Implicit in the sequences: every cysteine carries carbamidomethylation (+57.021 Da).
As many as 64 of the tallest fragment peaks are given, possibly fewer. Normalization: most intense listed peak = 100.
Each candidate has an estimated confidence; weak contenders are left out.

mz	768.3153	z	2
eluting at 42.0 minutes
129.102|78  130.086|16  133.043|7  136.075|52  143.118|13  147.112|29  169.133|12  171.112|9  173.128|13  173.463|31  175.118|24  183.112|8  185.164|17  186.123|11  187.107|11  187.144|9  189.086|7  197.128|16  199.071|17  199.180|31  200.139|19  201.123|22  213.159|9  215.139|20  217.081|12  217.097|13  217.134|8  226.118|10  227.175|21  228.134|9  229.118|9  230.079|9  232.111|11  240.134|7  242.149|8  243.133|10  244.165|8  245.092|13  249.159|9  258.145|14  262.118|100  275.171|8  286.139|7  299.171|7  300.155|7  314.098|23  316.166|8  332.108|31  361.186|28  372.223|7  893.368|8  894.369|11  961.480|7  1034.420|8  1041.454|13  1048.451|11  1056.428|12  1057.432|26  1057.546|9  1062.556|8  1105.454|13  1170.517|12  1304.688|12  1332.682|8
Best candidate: DTDVAEEM[+15.9949]MSYTK, about even, 50%; else DTDVAEEMM[+15.9949]SYTK, about even, 40%
Too few site-determining ions to place the modification firmly.
Observed mass: 1534.616 Da
Fragment assignments, taking the likeliest candidate:
* 129.10 = y_1-H2O
* 130.09 = y_1-NH3
* 136.08 = immonium Y
* 147.11 = y_1
* 189.09 = a_2
* 199.07 = b_2-H2O
* 217.08 = b_2
* 286.14 = DVA internal
* 300.16 = VAE internal
* 314.10 = b_3-H2O
* 332.11 = b_3
* 1034.42 = y_8
* 1041.45 = y_9-CH4SO
* 1105.45 = y_9

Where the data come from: Cecal microbial cells incubated anaerobically at 37 °C in 10-fold diluted Gifu medium with 4 g/l inulin or U-13C-inulin; proteins trypsin-digested; label-free DDA LC-MS/MS on Orbitrap Fusion. Digest: trypsin. The peptide ions were fragmented by HCD; the mass spectrometer was Orbitrap Fusion.